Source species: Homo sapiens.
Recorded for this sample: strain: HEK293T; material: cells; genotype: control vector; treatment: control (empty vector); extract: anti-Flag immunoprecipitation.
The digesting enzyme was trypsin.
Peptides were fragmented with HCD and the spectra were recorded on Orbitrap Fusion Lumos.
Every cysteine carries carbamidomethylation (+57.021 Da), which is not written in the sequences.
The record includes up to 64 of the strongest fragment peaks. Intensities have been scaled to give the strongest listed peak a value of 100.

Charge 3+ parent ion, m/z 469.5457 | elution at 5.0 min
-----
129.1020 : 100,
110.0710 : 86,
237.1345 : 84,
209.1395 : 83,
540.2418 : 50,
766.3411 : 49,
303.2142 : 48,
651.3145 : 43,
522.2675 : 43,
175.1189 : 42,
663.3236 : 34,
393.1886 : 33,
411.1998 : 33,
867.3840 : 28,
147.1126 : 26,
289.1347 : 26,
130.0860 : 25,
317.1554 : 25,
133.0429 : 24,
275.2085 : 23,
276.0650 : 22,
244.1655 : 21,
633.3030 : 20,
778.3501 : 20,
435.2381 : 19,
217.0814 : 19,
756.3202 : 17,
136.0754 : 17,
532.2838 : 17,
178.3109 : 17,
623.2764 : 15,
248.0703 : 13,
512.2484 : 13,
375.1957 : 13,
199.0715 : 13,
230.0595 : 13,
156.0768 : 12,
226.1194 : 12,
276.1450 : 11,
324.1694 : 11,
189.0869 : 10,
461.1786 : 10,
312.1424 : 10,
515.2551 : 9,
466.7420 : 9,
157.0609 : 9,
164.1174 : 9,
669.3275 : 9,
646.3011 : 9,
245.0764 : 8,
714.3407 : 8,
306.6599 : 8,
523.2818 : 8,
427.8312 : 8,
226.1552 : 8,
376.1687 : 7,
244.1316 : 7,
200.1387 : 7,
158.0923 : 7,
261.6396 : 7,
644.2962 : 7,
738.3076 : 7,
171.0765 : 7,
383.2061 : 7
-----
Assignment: HVSSETDESCKK
Match probability: 99%
Precursor mass error: +0.6 ppm
Intensity explained: 70%
Organism: Homo sapiens
Neutral mass: 1405.615 Da
Fragment assignments: 147.1126 (y(1)+); 275.2085 (y(2)+); 435.2381 (y(3)+); 522.2675 (y(4)+); 261.6396 (y(4)++); 651.3145 (y(5)+); 766.3411 (y(6)+); 867.3840 (y(7)+); 237.1345 (b(2)+); 324.1694 (b(3)+); 411.1998 (b(4)+); 540.2418 (b(5)+); 756.3202 (b(7)+); 129.1020 (y(1)-H2O+); 130.0860 (y(1)-NH3+); 633.3030 (y(5)-H2O+); 317.1554 (y(5)-H2O++); 393.1886 (b(4)-H2O+); 623.2764 (b(6)-H2O+); 312.1424 (b(6)-H2O++); 738.3076 (b(7)-H2O+); 209.1395 (a(2)+); 383.2061 (a(4)+); 512.2484 (a(5)+); 189.0869 (int(SE-CO)); 199.0715 (int(SE-H2O)); 217.0814 (int(SE)); 230.0595 (int(SC-H2O)); 245.0764 (int(DE)); 248.0703 (int(SC)); 289.1347 (int(CK)); 376.1687 (int(SCK)); 110.0710 (H immonium); 133.0429 (C(cam) immonium)